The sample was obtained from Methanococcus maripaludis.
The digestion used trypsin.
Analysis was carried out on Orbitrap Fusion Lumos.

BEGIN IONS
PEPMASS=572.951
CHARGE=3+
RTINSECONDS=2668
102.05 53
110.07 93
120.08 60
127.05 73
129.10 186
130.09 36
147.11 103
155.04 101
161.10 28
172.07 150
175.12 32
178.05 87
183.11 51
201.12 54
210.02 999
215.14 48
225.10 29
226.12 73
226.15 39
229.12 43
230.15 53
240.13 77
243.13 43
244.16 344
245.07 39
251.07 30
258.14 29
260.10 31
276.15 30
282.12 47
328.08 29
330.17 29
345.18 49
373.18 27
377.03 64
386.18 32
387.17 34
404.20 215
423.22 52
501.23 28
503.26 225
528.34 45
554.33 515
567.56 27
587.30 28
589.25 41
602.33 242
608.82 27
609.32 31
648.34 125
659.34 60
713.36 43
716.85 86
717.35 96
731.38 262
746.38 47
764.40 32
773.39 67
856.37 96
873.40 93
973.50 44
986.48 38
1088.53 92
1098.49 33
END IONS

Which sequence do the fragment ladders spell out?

The neutral mass calculated from the precursor m/z 572.951 and charge 3+ is 1715.831 Da.

y series, read from the C-terminus, starting from water plus a proton (19.018):
y1 147.11: +128.09 = K
y2 244.16: +97.05 = P
y3 404.20: +160.04 = C(+57.02)
y4 503.26: +99.06 = V
y5 602.33: +99.07 = V
y6 731.38: +129.05 = E
y8 973.50: +242.12 = maybe E + L/I, or K + N, or N + Q; order not shown
y9 1088.53: +115.03 = D
MH+ exceeds the last y ion by 628.31, corresponding to a gap that this step does not resolve

In the b series, reading runs from the N-terminus and begins at a proton (1.007):
b2 172.07: +171.06 = maybe G + N; order not shown
b? 501.23: +329.16 = a gap that this step does not resolve
b? 873.40: +372.17 = perhaps W + W
b? 986.48: +113.08 = L/I

The complement of y 1088.53 lies 128.09 from b 501.23: K
The complement of y 973.50 lies 129.05 from b 873.40: E

What the steps support is [171.06 Da][329.16 Da]KDELEVVC(cam)PK; they leave the rest open. Leu and Ile weigh the same, so both are written L.

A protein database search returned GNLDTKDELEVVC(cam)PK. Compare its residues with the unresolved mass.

- GN: calculated 171.064, observed 171.06
- LDT: calculated 329.159, observed 329.16
Whole peptide: calculated 1715.840 Da, measured 1715.831.

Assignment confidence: 0.99
What each peak is:
* 102.05 = imm. E
* 129.10 = y1-H2O
* 130.09 = y1-NH3
* 147.11 = y1
* 155.04 = b2-NH3
* 172.07 = b2
* 201.12 = internal LD-CO
* 226.15 = y2-H2O
* 229.12 = internal LD
* 230.15 = internal TK
* 244.16 = y2
* 260.10 = internal VC(cam)
* 345.18 = internal DTK
* 387.17 = y3-NH3
* 404.20 = y3
* 501.23 = b5
* 503.26 = y4
* 602.33 = y5
* 608.82 = y10++
* 609.32 = y10++ isotope
* 648.34 = b12-H2O++
* 659.34 = y11++
* 713.36 = y6-H2O
* 716.85 = y12++
* 717.35 = y12++ isotope
* 731.38 = y6
* 773.39 = y13++
* 856.37 = b8-NH3
* 873.40 = b8
* 973.50 = y8
* 986.48 = b9
* 1088.53 = y9
* 1098.49 = b10-NH3